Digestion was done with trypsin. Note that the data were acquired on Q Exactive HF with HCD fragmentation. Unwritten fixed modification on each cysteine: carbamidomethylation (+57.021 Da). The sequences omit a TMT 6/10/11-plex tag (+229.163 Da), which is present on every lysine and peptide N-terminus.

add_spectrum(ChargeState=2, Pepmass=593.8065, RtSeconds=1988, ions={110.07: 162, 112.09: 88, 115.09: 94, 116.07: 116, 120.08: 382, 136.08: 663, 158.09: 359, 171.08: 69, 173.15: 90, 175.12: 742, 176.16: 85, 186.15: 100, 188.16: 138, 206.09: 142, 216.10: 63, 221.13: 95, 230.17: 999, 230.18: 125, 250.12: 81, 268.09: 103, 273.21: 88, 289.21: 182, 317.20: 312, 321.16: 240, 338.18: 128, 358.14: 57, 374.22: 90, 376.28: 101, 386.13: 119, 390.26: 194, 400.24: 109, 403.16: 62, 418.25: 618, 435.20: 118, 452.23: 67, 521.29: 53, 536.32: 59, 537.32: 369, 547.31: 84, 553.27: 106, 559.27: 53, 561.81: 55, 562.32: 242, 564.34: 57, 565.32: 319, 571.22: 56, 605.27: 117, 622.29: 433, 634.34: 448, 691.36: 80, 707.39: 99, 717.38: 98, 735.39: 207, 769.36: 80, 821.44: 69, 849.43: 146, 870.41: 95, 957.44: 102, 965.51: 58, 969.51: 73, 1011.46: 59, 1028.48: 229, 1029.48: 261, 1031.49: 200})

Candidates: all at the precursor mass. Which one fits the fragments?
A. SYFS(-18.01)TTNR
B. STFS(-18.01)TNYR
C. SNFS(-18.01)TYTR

B, peptide STFS(-18.01)TNYR.

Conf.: 0.90
Assignments: 112.09 = Imm-R-NH3, 120.08 = Imm-F, 136.08 = Imm-Y, 158.09 = y1-NH3, 171.08 = int(S(-18.01)T), 175.12 = y1, 216.10 = int(TN), 230.17 = cleaved tag, 289.21 = a1, 317.20 = b1, 321.16 = y2-NH3, 338.18 = y2, 390.26 = a2, 400.24 = b2-H2O, 418.25 = b2, 435.20 = y3-NH3, 452.23 = y3, 537.32 = a3, 547.31 = b3-H2O, 553.27 = y4, 565.32 = b3, 605.27 = y5-NH3, 622.29 = y5, 634.34 = b4, 707.39 = a5, 717.38 = b5-H2O, 735.39 = b5, 769.36 = y6, 821.44 = a6, 849.43 = b6, 870.41 = y7